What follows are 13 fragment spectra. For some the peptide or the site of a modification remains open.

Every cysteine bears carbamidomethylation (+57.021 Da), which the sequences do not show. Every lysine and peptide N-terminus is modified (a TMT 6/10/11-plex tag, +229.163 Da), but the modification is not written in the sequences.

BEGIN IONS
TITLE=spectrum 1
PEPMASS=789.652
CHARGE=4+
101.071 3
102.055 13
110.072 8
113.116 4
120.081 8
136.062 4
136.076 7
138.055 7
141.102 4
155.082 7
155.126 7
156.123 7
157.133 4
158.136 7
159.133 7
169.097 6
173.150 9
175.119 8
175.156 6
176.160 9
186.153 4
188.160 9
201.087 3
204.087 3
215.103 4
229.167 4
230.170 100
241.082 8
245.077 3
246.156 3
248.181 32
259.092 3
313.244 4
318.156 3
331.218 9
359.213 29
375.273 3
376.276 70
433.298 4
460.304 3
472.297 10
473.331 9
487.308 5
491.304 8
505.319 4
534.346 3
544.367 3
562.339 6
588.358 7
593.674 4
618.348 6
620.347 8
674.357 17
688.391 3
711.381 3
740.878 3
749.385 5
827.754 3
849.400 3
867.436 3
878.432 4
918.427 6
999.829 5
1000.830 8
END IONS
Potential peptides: {"EISDDEAEEEKGEKEEEDK selected as M+1": "secure, 99%"}
Molecular formula: C121[13C]16H220N26[15N]4O53; Theoretical neutral mass: 3153.5860 Da; Measured neutral mass: 3154.579 Da (M+1 peak); Order taken from the database: S3-D4, D5-E6, A7-E10, G12-E13
Fragment ions:
mz,ion
230.170,tag ion
376.276,y1
359.213,b1
674.357,b4
102.055,immonium E
472.297,b2
331.218,a1
620.347,y3
491.304,y2
618.348,y6 2+
918.427,b6
749.385,y4
878.432,y5
593.674,y9 3+
246.156,y2 2+
867.436,b11 2+
827.754,y15 3+
711.381,y8 2+

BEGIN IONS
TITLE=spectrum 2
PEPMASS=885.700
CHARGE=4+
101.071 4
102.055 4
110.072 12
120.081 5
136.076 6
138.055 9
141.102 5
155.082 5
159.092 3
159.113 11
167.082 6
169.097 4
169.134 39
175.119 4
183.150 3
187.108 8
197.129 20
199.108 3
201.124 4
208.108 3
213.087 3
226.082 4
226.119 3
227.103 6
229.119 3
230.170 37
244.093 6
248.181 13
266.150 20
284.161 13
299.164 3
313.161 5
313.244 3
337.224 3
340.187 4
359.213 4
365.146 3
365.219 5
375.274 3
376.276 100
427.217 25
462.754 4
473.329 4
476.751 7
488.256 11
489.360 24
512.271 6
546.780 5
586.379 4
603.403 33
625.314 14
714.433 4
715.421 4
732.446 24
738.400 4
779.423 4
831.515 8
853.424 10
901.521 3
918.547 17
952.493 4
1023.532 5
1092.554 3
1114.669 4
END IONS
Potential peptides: none found
Measured neutral mass: 3538.771 Da

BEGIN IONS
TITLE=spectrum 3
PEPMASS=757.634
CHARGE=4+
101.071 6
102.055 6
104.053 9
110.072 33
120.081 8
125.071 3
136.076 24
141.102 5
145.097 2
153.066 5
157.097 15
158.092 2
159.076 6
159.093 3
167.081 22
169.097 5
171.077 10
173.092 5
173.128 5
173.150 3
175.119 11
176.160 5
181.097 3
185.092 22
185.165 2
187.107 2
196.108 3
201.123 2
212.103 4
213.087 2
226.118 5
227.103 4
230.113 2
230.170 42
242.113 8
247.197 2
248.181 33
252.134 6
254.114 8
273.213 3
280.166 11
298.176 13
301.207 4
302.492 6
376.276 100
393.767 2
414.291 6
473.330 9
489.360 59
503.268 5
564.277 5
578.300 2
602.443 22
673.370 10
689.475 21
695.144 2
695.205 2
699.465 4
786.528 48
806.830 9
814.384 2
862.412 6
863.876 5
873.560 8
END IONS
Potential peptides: unknown
Measured neutral mass: 3026.507 Da

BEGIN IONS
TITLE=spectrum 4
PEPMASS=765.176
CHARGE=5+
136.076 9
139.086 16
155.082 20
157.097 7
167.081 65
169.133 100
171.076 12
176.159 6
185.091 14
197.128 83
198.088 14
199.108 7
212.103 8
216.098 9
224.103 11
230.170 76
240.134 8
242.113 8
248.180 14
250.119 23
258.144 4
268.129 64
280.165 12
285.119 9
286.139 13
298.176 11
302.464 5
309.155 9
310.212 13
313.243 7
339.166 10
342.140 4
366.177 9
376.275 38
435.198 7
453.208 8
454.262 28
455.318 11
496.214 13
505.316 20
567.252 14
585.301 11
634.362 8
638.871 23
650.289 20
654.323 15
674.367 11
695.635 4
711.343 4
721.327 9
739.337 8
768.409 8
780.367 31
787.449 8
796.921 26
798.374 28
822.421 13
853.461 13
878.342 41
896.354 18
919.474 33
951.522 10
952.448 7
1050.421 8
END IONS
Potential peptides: no reliable match
Measured neutral mass: 3820.844 Da

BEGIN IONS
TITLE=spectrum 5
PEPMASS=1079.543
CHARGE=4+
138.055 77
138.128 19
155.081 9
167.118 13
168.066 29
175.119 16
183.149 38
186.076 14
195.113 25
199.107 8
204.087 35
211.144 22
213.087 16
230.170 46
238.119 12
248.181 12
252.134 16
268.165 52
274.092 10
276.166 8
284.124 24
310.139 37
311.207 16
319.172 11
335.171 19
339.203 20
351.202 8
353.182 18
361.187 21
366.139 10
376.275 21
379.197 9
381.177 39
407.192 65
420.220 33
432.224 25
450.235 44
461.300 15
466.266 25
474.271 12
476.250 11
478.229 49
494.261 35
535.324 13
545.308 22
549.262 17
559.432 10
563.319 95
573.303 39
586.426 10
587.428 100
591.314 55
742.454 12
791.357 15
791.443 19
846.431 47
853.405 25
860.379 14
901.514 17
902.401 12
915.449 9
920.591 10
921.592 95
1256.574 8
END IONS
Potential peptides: not identified
Measured neutral mass: 4314.143 Da

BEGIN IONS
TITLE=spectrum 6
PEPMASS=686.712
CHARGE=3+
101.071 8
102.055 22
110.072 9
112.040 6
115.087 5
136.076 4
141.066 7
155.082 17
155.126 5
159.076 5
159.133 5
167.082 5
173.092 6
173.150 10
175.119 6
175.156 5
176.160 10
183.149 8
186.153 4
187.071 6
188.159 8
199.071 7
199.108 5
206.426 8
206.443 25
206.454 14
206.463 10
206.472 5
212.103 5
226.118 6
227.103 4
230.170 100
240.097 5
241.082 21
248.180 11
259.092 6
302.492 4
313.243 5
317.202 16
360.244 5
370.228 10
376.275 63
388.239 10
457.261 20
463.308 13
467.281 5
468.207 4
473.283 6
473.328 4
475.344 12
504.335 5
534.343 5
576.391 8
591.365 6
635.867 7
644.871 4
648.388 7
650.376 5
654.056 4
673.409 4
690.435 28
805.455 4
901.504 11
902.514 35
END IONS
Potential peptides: {"SAS(ph)MKLPDNTVK": "probable, 95%"}
Molecular formula: C78[13C]12H156N18[15N]3O28PS; Theoretical neutral mass: 2057.1201 Da; From protein: Ladinin-1 (LAD1, O00515); Taxon: Homo sapiens; Measured neutral mass: 2057.114 Da; Order taken from the database: S3-L6
Fragment ions:
mz,ion
230.170,tag ion
376.275,y1
902.514,y6
690.435,y4
457.261,b3-H3PO4
317.202,b1
475.344,y2
370.228,b2-H2O
388.239,b2
576.391,y3
635.867,b8-H3PO4 2+
473.283,b5-H3PO4 2+
360.244,a2
805.455,y5
654.056,p-H3PO4 3+
673.409,y4-NH3

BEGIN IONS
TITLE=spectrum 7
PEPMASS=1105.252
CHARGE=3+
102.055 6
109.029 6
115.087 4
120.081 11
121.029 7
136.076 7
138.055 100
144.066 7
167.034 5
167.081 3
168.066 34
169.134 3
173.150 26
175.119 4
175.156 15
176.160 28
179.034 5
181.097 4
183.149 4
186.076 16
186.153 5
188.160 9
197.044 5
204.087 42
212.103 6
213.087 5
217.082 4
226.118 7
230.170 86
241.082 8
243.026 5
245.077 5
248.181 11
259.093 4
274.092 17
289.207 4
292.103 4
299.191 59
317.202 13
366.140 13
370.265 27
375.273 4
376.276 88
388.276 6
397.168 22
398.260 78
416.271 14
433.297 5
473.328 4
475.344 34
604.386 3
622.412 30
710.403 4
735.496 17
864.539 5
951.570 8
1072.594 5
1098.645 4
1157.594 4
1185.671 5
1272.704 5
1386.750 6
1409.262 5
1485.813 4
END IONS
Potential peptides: no confident match
Measured neutral mass: 3312.734 Da

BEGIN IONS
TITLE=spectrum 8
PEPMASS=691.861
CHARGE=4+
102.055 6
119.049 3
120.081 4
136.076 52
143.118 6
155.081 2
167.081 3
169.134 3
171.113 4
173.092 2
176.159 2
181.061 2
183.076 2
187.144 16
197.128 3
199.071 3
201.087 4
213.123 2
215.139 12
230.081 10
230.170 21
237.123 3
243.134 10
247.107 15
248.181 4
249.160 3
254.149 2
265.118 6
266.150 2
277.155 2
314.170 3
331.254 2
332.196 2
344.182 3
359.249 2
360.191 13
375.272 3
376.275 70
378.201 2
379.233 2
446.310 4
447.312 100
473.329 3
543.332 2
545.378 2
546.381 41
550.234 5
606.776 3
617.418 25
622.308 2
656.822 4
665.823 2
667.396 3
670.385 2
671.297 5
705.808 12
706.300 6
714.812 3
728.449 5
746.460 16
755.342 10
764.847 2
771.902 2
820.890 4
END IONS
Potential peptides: no reliable match
Measured neutral mass: 2763.415 Da

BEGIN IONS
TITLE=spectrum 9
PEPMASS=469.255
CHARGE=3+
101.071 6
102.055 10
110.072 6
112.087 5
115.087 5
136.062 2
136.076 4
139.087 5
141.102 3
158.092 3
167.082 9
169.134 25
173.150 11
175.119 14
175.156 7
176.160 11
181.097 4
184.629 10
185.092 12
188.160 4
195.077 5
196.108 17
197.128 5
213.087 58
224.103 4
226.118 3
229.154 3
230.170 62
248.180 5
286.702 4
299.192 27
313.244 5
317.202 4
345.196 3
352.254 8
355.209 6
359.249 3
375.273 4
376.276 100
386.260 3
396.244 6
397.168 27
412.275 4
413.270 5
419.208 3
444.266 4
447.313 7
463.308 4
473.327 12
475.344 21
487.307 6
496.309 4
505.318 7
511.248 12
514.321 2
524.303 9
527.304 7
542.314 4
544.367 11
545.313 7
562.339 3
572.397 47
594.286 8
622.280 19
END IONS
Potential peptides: {"S(ph)PQPDPVK": "secure, 99%"}
Molecular formula: C54[13C]8H103N12[15N]2O20P; Theoretical neutral mass: 1404.7420 Da; From protein: Proliferation marker protein Ki-67 (MKI67, P46013); Taxon: Homo sapiens; Measured neutral mass: 1404.743 Da; Order taken from the database: P2-Q3, P4-D5
Fragment ions:
mz,ion
376.276,y1
230.170,tag ion
572.397,y3
397.168,b1
475.344,y2
622.280,b3
524.303,b3-H3PO4
594.286,a3
396.244,b2-H3PO4
101.071,immonium Q
286.702,y3 2+
359.249,y1-NH3

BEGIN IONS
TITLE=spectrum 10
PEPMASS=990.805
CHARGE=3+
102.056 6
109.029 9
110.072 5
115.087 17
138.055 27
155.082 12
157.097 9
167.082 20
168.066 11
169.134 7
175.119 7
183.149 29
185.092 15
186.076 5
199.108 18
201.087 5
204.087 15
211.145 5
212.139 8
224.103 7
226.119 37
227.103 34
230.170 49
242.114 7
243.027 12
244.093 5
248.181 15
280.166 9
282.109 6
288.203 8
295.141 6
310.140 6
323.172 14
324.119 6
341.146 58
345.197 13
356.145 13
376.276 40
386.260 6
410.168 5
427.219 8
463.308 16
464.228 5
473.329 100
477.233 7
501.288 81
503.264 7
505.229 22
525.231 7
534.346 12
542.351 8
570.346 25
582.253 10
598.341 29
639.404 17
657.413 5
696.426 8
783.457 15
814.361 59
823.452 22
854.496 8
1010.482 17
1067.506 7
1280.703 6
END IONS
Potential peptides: no confident match
Measured neutral mass: 2969.393 Da

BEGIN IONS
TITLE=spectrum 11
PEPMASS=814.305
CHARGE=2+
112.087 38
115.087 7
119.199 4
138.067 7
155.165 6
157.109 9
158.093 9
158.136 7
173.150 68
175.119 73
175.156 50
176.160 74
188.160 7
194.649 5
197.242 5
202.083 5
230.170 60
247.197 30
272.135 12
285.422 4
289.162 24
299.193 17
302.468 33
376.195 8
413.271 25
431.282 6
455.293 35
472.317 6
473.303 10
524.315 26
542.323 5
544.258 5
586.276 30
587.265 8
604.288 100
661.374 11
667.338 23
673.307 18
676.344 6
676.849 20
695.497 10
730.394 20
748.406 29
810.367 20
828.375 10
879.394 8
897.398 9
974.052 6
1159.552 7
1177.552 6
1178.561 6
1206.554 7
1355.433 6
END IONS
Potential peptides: {"S(ph)RS(ph)HS(ph)PMSNR": "secure, 98%"}
Molecular formula: C52[13C]4H98N20[15N]O27P3S; Theoretical neutral mass: 1626.5979 Da; From protein: Transformer-2 protein homolog alpha (TRA2A, Q13595); Taxon: Homo sapiens; Measured neutral mass: 1626.595 Da; Order taken from the database: S1-S5, P6-M7
Fragment ions:
mz,ion
604.288,y5
175.119,y1
230.170,tag ion
112.087,immonium R-NH3
455.293,b2-H3PO4
586.276,y5-H2O
289.162,y2
810.367,y7-H3PO4
673.307,y6-H3PO4
272.135,y2-NH3
158.093,y1-NH3
157.109,y1-H2O
376.195,y3
587.265,y5-NH3

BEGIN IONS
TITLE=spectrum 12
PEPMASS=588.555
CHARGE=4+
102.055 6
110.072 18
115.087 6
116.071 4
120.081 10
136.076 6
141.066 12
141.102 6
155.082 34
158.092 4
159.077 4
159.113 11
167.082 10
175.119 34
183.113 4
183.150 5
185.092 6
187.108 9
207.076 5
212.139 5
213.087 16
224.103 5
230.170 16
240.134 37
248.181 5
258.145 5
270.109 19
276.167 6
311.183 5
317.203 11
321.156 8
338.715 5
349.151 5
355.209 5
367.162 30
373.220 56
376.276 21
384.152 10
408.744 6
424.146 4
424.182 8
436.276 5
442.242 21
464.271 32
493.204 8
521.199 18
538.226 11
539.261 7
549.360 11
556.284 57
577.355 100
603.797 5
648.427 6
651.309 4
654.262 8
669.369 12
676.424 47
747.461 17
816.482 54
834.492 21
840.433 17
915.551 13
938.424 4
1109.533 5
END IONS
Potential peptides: {"SFLVASVLPGPDGNINS(ph)PTR selected as M+1": "secure, 99%"}
Molecular formula: C98[13C]4H166N26[15N]O34P; Theoretical neutral mass: 2349.1933 Da; From protein: Pogo transposable element with ZNF domain (POGZ, Q7Z3K3); Taxon: Homo sapiens; Measured neutral mass: 2350.191 Da (M+1 peak); Order taken from the database: V7-I15, N16-S17
Fragment ions:
mz,ion
577.355,b3
556.284,y5-H3PO4
373.220,y3
816.482,b6-H2O
676.424,b4
240.134,int. VAS-H2O
175.119,y1
155.082,int. PG
464.271,b2
367.162,int. PGPD
442.242,y4-H3PO4
834.492,b6
270.109,int. GPD
747.461,b5
840.433,y8-H3PO4
230.170,tag ion
213.087,int. PD
915.551,b7-H2O
141.066,int. AS-H2O
669.369,y6-H3PO4
159.113,int. SV-CO
317.203,b1
549.360,a3
538.226,int. PGPDGN
120.081,immonium F
384.152,int. PDGN
187.108,int. SV
424.182,int. PGPDG
654.262,y5
648.427,a4
276.167,y2
185.092,int. PD-CO
258.145,int. VAS
355.209,y3-H2O
1109.533,y11-H3PO4
436.276,a2
603.797,y12-H3PO4 2+
159.077,int. AS
158.092,y1-NH3

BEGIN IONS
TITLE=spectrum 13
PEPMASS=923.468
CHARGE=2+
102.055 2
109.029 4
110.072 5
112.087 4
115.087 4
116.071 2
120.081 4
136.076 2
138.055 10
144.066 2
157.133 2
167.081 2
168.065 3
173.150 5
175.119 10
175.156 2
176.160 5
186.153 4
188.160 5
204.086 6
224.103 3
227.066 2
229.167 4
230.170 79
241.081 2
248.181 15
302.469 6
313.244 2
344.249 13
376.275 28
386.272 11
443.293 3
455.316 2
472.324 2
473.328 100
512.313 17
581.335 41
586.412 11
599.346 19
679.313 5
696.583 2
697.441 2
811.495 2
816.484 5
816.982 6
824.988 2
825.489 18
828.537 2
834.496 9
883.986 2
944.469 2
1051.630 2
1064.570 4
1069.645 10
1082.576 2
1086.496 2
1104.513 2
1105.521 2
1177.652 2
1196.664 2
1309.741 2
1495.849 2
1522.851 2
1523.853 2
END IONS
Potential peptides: {"RGS(ph)S(ph)PGSLEIPK": "uncertain, 60%", "RGSS(ph)PGS(ph)LEIPK": "outside chance, 25%", "RGS(ph)SPGS(ph)LEIPK": "outside chance, 15%"}
From protein: Ral GTPase-activating protein subunit alpha-1 (RALGAPA1, Q6GYQ0); Taxon: Homo sapiens; Measured neutral mass: 1844.921 Da
Fragment ions under the best match:
mz,ion
473.328,y2
230.170,tag ion
376.275,y1
512.313,b3-H3PO4
586.412,y3
386.272,b1
1069.645,y8
679.313,b4-H3PO4
112.087,immonium R-NH3
443.293,b2
102.055,immonium E
455.316,y2-H2O
1051.630,y8-H2O
828.537,y5
697.441,y4-H2O

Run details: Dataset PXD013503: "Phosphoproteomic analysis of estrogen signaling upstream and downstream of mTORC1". Species: Homo sapiens. The study examines how estrogen signaling in breast cancer cells acts upstream and downstream of mTORC1 by comparing phosphoproteomes of cells treated with estrogen alone or with estrogen plus the mTOR inhibitor rapamycin. The samples were TMT-labelled and pooled, and each run holds all conditions mixed. The peptides were measured on Q Exactive.